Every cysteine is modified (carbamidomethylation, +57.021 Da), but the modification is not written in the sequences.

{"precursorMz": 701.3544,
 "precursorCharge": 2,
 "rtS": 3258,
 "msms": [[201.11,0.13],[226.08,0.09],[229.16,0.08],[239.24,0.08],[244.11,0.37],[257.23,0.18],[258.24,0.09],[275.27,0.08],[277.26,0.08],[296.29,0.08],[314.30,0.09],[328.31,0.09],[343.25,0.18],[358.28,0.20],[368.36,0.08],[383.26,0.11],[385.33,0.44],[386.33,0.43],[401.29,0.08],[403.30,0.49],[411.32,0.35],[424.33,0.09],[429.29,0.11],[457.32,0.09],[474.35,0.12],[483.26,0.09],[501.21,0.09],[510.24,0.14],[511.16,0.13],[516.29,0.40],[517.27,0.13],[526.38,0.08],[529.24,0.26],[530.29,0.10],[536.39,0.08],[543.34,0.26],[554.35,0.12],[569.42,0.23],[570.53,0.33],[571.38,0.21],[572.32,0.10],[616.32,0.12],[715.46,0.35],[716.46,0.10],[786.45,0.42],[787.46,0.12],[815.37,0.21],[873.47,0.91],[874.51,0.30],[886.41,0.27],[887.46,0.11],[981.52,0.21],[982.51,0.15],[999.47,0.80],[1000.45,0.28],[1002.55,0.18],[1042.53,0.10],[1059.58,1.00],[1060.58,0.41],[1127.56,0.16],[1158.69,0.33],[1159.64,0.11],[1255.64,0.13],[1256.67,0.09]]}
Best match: DQVGESAQAIQQK - likely, 70%; or DQVGESAQALQQK - unlikely, 30%
The sequence fits with Ile and with Leu.
Precursor neutral mass: 1400.694 Da
Assigned peaks for the first candidate: 275.27 y(2), 403.30 y(3), 516.29 y(4), 715.46 y(6), 358.28 y(6)(2+), 786.45 y(7), 873.47 y(8), 1002.55 y(9), 1059.58 y(10), 1158.69 y(11), 244.11 b(2), 343.25 b(3), 529.24 b(5), 616.32 b(6), 815.37 b(8), 886.41 b(9), 999.47 b(10), 1127.56 b(11), 1255.64 b(12), 257.23 y(2)-H2O, 385.33 y(3)-H2O, 569.42 y(5)-H2O, 1042.53 y(10)-NH3, 226.08 b(2)-H2O, 383.26 b(4)-NH3, 981.52 b(10)-H2O, 501.21 a(5), 517.27 y(4) 13C, 530.29 b(5) 13C, 716.46 y(6) 13C, 787.46 y(7) 13C, 874.51 y(8) 13C, 887.46 b(9) 13C, 1000.45 b(10) 13C, 1060.58 y(10) 13C, 1159.64 y(11) 13C, 1256.67 b(12) 13C

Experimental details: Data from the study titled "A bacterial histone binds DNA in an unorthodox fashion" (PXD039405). Sample conditions: organism: Bdellovibrio bacteriovorus; material: cells; extract: sucrose gradient top fraction (soluble cytosolic proteins); method: LTQ Orbitrap Velos, CID, 120 min stepped gradient. The enzyme used for digestion was trypsin. Peptide fragmentation: CID. Fragment tolerance: 0.5 m/z.